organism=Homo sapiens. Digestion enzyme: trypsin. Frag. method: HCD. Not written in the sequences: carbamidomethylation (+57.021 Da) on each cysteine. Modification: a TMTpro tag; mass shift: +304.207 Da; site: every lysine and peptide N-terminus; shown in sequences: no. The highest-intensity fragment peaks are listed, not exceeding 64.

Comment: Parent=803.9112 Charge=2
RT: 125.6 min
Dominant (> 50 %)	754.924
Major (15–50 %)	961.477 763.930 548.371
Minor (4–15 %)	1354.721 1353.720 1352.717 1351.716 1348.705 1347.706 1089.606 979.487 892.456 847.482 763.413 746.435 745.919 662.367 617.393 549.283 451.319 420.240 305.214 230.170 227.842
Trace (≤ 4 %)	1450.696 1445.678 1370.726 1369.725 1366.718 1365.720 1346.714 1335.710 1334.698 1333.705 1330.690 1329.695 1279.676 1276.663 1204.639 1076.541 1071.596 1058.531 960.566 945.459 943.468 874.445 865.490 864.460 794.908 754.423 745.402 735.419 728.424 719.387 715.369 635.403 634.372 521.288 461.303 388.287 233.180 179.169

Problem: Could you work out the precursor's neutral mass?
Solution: It comes to 1605.808 Da, via (m/z − 1.00728) × 2.

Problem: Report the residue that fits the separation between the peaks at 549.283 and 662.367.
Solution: The separation is 113.084, consistent with leucine or isoleucine (L/I) at residue mass 113.084.

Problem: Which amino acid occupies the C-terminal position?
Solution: That is lysine (K).

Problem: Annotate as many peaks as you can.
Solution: prec-H3PO4++ 754.924; y2 548.371; b6-H3PO4 961.477; b1 420.240; b2 549.283; b3 662.367; b5 892.456; b4 763.413; whole tag 305.214; y4-H3PO4 746.435; y7-H3PO4 1089.606; y1 451.319; y3-H3PO4 617.393; y5-H3PO4 847.482; a2 521.288; prec-H2O++ 794.908; b4-H2O 745.402; y6-H3PO4 960.566; b5-H2O 874.445; a3 634.372; a5 864.460; y3 715.369; a4 735.419; y5 945.459

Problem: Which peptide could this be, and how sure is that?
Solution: DELTES(ph)PK
Probability: 0.99

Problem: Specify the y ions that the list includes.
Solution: y1, y2, y3 and y5.

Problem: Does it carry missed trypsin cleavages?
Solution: Missed sites: 0.

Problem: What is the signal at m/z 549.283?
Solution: Ion b2 is the peak at m/z 549.283: the first 2 residues (DE), charge 1+.